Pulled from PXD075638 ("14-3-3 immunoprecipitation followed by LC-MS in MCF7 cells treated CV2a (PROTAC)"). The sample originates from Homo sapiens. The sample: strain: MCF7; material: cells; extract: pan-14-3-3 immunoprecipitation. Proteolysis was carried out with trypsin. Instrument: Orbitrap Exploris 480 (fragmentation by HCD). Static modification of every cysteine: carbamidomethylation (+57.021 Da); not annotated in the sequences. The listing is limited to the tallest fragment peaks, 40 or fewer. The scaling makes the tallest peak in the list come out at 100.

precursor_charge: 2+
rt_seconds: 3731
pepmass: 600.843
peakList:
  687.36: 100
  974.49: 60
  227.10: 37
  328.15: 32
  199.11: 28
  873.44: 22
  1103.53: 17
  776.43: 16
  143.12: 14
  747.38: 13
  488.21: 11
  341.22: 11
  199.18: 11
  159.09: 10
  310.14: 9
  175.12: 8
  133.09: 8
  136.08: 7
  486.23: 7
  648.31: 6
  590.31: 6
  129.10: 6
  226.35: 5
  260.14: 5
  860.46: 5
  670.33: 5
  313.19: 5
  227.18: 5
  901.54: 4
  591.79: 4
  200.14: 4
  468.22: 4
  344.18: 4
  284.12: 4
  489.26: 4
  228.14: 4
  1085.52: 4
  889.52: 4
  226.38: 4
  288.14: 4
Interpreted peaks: 175.12 is y1, 199.18 is a2, 227.18 is b2, 341.22 is b3, 648.31 is y5, 747.38 is y6, 860.46 is y7
Possible identities:
* IINIVEVMNR | confident
Elemental formula: C52H93N15O15S | Theoretical neutral mass: 1199.6696 Da | Matched intensity: 11% | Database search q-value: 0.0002 | Protein: Autophagy-related protein 101 (ATG101, Q9BSB4) | Location: 152-161 | Organism: Homo sapiens | Stretches of unproven order: E6-N9